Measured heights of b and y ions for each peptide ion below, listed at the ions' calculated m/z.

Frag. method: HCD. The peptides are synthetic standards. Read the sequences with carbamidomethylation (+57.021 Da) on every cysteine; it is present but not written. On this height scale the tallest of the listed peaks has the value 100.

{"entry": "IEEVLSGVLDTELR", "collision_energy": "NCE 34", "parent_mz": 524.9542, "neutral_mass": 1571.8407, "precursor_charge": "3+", "mzs": [175.119, 243.134, 288.203, 372.177, 417.246, 471.245, 518.293, 633.320, 728.383, 746.404, 845.473, 902.494, 989.526], "intensities": [27, 25, 38, 28, 11, 18, 75, 100, 21, 78, 5, 11, 6], "ann": ["y1", "b2", "y2", "b3", "y3", "b4", "y4", "y5", "b7", "y6", "y7", "y8", "y9"]}

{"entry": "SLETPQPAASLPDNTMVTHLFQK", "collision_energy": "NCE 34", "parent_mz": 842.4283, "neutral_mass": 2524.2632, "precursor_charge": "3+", "mzs": [147.113, 201.123, 268.166, 275.171, 330.166, 387.219, 422.240, 431.214, 535.324, 656.325, 672.383, 715.858, 772.401, 773.430, 851.435, 872.499, 895.452, 935.480, 999.509, 1003.539, 1048.036, 1192.621, 1218.630, 1219.623, 1333.657, 1430.710, 1630.826, 1869.953], "intensities": [31, 77, 26, 8, 33, 4, 46, 20, 9, 4, 15, 26, 4, 23, 5, 16, 6, 29, 4, 12, 6, 5, 12, 8, 9, 100, 9, 5], "ann": ["y1", "b2", "y4++", "y2", "b3", "y6++", "y3", "b4", "y4", "b6", "y5", "y12++", "y13++", "y6", "y15++", "y7", "b9", "y17++", "y18++", "y8", "y19++", "b12", "y10", "y22++", "y11", "y12", "y14", "y17"]}

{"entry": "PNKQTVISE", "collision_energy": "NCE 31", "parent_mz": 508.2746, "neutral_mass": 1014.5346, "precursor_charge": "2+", "mzs": [148.060, 212.103, 235.092, 334.690, 340.198, 348.177, 391.232, 434.748, 468.257, 569.304, 668.373, 781.457, 804.446, 868.489, 918.489], "intensities": [27, 9, 100, 10, 11, 11, 7, 6, 8, 7, 26, 27, 5, 3, 6], "ann": ["y1", "b2", "y2", "b6++", "b3", "y3", "b7++", "b8++", "b4", "b5", "b6", "b7", "y7", "b8", "y8"]}

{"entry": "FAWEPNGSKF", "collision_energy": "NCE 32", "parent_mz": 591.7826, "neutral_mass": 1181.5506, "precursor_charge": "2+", "mzs": [166.086, 219.113, 294.181, 381.213, 405.192, 438.235, 534.235, 552.278, 649.330, 778.373, 889.384, 964.452, 1035.489], "intensities": [46, 19, 16, 3, 8, 15, 5, 6, 100, 18, 4, 29, 14], "ann": ["y1", "b2", "y2", "y3", "b3", "y4", "b4", "y5", "y6", "y7", "b8", "y8", "y9"]}

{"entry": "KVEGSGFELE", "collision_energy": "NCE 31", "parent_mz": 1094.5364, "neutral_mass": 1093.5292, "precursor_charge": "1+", "mzs": [148.060, 228.171, 261.145, 357.213, 414.235, 501.267, 537.255, 558.288, 705.357, 738.330, 834.399, 867.373, 947.483, 966.441], "intensities": [5, 5, 12, 23, 9, 27, 6, 19, 53, 16, 100, 15, 87, 8], "ann": ["y1", "b2", "y2", "b3", "b4", "b5", "y4", "b6", "b7", "y7", "b8", "y8", "b9", "y9"]}

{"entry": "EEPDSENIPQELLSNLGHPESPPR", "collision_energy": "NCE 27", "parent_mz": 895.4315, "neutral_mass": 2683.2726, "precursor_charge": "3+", "mzs": [259.092, 369.224, 456.257, 595.799, 652.341, 682.352, 708.883, 773.405, 819.411, 837.434, 876.432, 885.960, 914.374, 942.502, 989.516, 999.524, 1064.045, 1103.559, 1107.561, 1165.075, 1190.591, 1213.601, 1303.675, 1770.913], "intensities": [5, 4, 3, 3, 2, 12, 2, 2, 2, 2, 4, 100, 4, 8, 1, 9, 4, 1, 5, 4, 3, 11, 1, 1], "ann": ["b2", "y3", "y4", "y11++", "y12++", "y6", "y13++", "y14++", "y7", "y15++", "y8", "y16++", "b8", "y17++", "y9", "y18++", "y19++", "y10", "y20++", "y21++", "y11", "y22++", "y12", "y16"]}

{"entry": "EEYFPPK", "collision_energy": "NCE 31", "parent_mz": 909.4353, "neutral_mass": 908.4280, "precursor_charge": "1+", "mzs": [147.113, 244.166, 259.092, 341.218, 422.156, 488.287, 569.224, 651.350, 666.277, 780.393], "intensities": [2, 8, 4, 100, 8, 8, 2, 3, 2, 1], "ann": ["y1", "y2", "b2", "y3", "b3", "y4", "b4", "y5", "b5", "y6"]}

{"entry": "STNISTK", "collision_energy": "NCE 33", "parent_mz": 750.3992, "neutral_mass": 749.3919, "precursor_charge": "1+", "mzs": [147.113, 189.087, 248.160, 303.130, 335.193, 416.214, 448.277, 503.246, 562.320, 604.294, 663.367], "intensities": [17, 14, 28, 81, 100, 35, 29, 15, 22, 4, 3], "ann": ["y1", "b2", "y2", "b3", "y3", "b4", "y4", "b5", "y5", "b6", "y6"]}

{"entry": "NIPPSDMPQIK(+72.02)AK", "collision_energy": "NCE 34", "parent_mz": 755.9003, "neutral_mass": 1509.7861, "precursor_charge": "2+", "mzs": [147.113, 218.150, 228.134, 325.187, 418.266, 531.350, 593.810, 642.337, 756.461, 887.502, 1002.529, 1089.561, 1186.614, 1283.666], "intensities": [17, 14, 7, 4, 8, 2, 18, 100, 38, 9, 5, 11, 21, 16], "ann": ["y1", "y2", "b2", "b3", "y3", "y4", "y10++", "y11++", "y6", "y7", "y8", "y9", "y10", "y11"]}

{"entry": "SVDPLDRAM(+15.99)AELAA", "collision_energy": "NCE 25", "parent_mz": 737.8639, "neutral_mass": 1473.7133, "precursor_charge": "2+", "mzs": [161.092, 187.108, 274.176, 302.135, 399.187, 403.219, 501.240, 536.758, 587.300, 601.280, 621.291, 627.298, 644.814, 657.822, 693.340, 694.348, 783.400, 848.429, 854.437, 963.456, 1001.472, 1072.509, 1173.593, 1201.552, 1288.620, 1314.636], "intensities": [35, 29, 21, 34, 3, 5, 4, 11, 34, 100, 4, 3, 5, 88, 59, 4, 5, 4, 8, 5, 19, 11, 26, 53, 17, 20], "ann": ["y2", "b2", "y3", "b3", "b4", "y4", "b9++", "b10++", "y11++", "b11++", "y6", "b6", "y12++", "b12++", "b13++", "y13++", "b7", "y8", "b8", "y9", "b9", "b10", "y11", "b11", "y12", "b12"]}

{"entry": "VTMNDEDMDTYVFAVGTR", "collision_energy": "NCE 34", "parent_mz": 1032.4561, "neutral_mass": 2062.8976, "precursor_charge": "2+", "mzs": [175.119, 201.123, 333.188, 432.257, 503.294, 650.362, 749.430, 912.494, 1013.541, 1128.568], "intensities": [100, 82, 52, 20, 37, 46, 45, 44, 56, 43], "ann": ["y1", "b2", "y3", "y4", "y5", "y6", "y7", "y8", "y9", "y10"]}

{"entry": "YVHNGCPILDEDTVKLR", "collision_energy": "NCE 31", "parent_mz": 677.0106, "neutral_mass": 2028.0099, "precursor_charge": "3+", "mzs": [175.119, 263.139, 288.203, 308.711, 366.150, 366.224, 400.198, 414.677, 416.298, 430.745, 471.219, 488.259, 514.241, 515.366, 527.761, 544.801, 571.262, 585.274, 616.414, 649.869, 729.885, 731.293, 731.441, 758.395, 815.417, 828.346, 860.484, 883.946, 941.430, 975.511, 1054.514, 1088.595, 1169.541, 1201.679, 1298.731, 1413.610], "intensities": [13, 4, 9, 9, 11, 7, 22, 27, 19, 12, 10, 14, 7, 13, 1, 18, 6, 1, 32, 22, 4, 73, 36, 8, 10, 3, 36, 21, 30, 100, 7, 72, 5, 5, 14, 1], "ann": ["y1", "b2", "y2", "y5++", "b6++", "y6++", "b3", "b7++", "y3", "y7++", "b8++", "y8++", "b4", "y4", "b9++", "y9++", "b5", "b10++", "y5", "y11++", "y12++", "b6", "y6", "y13++", "y14++", "b7", "y7", "y15++", "b8", "y8", "b9", "y9", "b10", "y10", "y11", "b12"]}

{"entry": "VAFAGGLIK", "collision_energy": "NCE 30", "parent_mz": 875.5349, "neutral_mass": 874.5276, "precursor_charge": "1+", "mzs": [147.113, 171.113, 260.197, 318.181, 373.281, 389.218, 430.302, 446.240, 487.324, 503.261, 558.361, 616.345, 705.429, 729.429, 776.466], "intensities": [21, 7, 26, 30, 22, 14, 40, 30, 68, 61, 46, 100, 49, 25, 17], "ann": ["y1", "b2", "y2", "b3", "y3", "b4", "y4", "b5", "y5", "b6", "y6", "b7", "y7", "b8", "y8"]}

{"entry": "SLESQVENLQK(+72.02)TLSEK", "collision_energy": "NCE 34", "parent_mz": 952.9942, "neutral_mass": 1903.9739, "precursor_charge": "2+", "mzs": [147.113, 201.123, 276.155, 330.166, 363.187, 417.198, 476.271, 545.257, 577.319, 631.335, 644.325, 773.368, 777.435, 905.494, 1000.495, 1018.578, 1132.621, 1261.663, 1360.732, 1488.790, 1575.822, 1704.865], "intensities": [27, 100, 10, 47, 63, 17, 37, 15, 73, 4, 10, 7, 60, 46, 8, 32, 56, 93, 57, 8, 17, 6], "ann": ["y1", "b2", "y2", "b3", "y3", "b4", "y4", "b5", "y5", "y10++", "b6", "b7", "y6", "y7", "b9", "y8", "y9", "y10", "y11", "y12", "y13", "y14"]}